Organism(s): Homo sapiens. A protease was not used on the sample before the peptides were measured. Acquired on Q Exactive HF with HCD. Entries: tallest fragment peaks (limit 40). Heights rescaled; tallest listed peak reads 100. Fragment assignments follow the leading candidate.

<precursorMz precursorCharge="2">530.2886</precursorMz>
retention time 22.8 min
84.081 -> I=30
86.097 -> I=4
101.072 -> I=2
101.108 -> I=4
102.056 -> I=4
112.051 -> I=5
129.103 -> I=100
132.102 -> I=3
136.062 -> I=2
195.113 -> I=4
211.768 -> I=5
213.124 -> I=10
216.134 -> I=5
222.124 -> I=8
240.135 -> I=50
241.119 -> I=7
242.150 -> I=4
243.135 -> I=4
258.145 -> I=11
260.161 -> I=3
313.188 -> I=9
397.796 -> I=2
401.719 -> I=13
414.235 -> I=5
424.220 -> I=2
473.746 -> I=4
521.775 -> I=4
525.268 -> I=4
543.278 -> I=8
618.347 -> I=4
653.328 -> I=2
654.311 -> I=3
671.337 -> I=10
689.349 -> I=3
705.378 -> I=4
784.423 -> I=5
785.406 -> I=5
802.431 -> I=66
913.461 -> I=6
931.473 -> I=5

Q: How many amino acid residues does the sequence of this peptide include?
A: 9 residues in total.

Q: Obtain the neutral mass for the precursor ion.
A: Evaluating 2 × (m/z − 1.00728) gives 1058.563 Da.

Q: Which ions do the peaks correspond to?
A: 132.102 y(1), 260.161 y(2), 618.347 y(5), 705.378 y(6), 802.431 y(7), 401.719 y(7)++, 931.473 y(8), 258.145 b(2), 242.150 y(2)-H2O, 243.135 y(2)-NH3, 784.423 y(7)-H2O, 785.406 y(7)-NH3, 913.461 y(8)-H2O, 240.135 b(2)-H2O, 241.119 b(2)-NH3, 424.220 b(4)-H2O, 101.108 a(1), 521.775 precursor-NH3++, 216.134 SK internal, 313.188 PSK internal, 414.235 PSKT internal, 543.278 PSKTE internal, 671.337 PSKTEQ internal, 84.081 imm K-NH3, 86.097 imm L/I, 101.072 imm Q, 102.056 imm E

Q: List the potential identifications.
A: KEPSKTEQL
Probability: 95%
Alternatives: nothing close